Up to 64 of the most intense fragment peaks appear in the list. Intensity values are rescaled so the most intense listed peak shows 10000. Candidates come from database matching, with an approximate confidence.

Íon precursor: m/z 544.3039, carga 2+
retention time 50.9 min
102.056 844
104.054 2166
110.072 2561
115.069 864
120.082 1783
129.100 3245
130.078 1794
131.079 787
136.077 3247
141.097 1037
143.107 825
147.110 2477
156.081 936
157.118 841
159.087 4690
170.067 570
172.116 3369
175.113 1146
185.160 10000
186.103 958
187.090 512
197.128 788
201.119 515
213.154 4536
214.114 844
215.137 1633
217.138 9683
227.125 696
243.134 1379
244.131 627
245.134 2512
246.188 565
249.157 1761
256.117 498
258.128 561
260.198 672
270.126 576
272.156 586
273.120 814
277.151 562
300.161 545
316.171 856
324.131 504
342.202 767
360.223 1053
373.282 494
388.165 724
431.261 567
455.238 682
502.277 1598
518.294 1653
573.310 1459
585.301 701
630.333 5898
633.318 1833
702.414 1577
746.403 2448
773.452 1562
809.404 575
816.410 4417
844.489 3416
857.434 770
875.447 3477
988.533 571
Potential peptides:
1. VLELDSANVK - probable, 90%
Calculated mass: 1086.5921 Da; Matched intensity: 12%; Neutral mass: 1086.593 Da; Residues whose order the peaks leave open: N8-K10
Peaks accounted for:
102.056 844 <imm E>
104.054 2166 <unassigned>
110.072 2561 <unassigned>
115.069 864 <unassigned>
120.082 1783 <unassigned>
129.100 3245 <unassigned>
130.078 1794 <unassigned>
131.079 787 <unassigned>
136.077 3247 <unassigned>
141.097 1037 <unassigned>
143.107 825 <unassigned>
147.110 2477 <unassigned>
156.081 936 <unassigned>
157.118 841 <unassigned>
159.087 4690 <unassigned>
170.067 570 <unassigned>
172.116 3369 <unassigned>
175.113 1146 <unassigned>
185.160 10000 <unassigned>
186.103 958 <unassigned>
187.090 512 <unassigned>
197.128 788 <unassigned>
201.119 515 <unassigned>
213.154 4536 <unassigned>
214.114 844 <unassigned>
215.137 1633 <unassigned>
217.138 9683 <unassigned>
227.125 696 <unassigned>
243.134 1379 <unassigned>
244.131 627 <unassigned>
245.134 2512 <unassigned>
246.188 565 <unassigned>
249.157 1761 <unassigned>
256.117 498 <unassigned>
258.128 561 <unassigned>
260.198 672 <unassigned>
270.126 576 <unassigned>
272.156 586 <unassigned>
273.120 814 <unassigned>
277.151 562 <unassigned>
300.161 545 <unassigned>
316.171 856 <unassigned>
324.131 504 <unassigned>
342.202 767 <b3>
360.223 1053 <y3>
373.282 494 <unassigned>
388.165 724 <unassigned>
431.261 567 <y4>
455.238 682 <unassigned>
502.277 1598 <unassigned>
518.294 1653 <y5>
573.310 1459 <unassigned>
585.301 701 <unassigned>
630.333 5898 <unassigned>
633.318 1833 <y6>
702.414 1577 <unassigned>
746.403 2448 <y7>
773.452 1562 <unassigned>
809.404 575 <unassigned>
816.410 4417 <unassigned>
844.489 3416 <unassigned>
857.434 770 <y8-H2O>
875.447 3477 <y8>
988.533 571 <y9>

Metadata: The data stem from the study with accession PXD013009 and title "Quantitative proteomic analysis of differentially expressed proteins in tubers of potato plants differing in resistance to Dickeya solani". Sample organism: Solanum tuberosum. Conditions of this sample: material: tuber tissue. Digestion enzyme: trypsin. Tandem mass spectra were obtained on Q Exactive.